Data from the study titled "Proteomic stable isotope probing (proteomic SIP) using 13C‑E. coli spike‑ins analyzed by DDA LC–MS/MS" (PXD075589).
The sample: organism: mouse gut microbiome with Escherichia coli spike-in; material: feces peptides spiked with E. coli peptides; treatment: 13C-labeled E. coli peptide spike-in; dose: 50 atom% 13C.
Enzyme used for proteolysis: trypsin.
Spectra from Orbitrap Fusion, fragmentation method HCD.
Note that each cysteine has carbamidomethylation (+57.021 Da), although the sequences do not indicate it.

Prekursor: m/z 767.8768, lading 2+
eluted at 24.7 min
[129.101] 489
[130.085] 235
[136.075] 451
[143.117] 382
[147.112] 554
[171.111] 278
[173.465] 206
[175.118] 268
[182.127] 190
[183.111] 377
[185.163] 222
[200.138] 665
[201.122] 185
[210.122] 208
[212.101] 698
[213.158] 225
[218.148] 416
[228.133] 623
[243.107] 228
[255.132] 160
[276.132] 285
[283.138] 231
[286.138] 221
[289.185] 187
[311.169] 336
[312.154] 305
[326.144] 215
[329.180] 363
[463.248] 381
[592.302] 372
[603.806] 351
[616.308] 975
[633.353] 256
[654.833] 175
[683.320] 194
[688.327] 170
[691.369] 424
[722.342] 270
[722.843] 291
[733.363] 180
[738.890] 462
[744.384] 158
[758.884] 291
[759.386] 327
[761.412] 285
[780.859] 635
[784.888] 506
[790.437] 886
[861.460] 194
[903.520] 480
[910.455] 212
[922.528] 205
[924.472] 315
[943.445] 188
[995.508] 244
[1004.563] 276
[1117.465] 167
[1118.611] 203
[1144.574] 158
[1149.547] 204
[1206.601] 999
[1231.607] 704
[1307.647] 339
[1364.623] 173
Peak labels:
147.112 y1
218.148 y2
289.185 y3
733.363 y7
861.460 y8
1364.623 y12
171.111 b2
286.138 b3
129.101 y1-H2O
130.085 y1-NH3
200.138 y2-H2O
201.122 y2-NH3
143.117 a2
Top candidate: AVDECVKDTVEAAK (confident)
Mods: only the fixed ones
Chemical formula: C63H107N17O25S
Monoisotopic mass: 1533.7345 Da
Precursor error: +3.0 ppm
Share of listed intensity explained: 19%
Bonds covered: 7 of 13
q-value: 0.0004
Order not fixed by the main ion series: A1-V2, E4-V6, D8-E11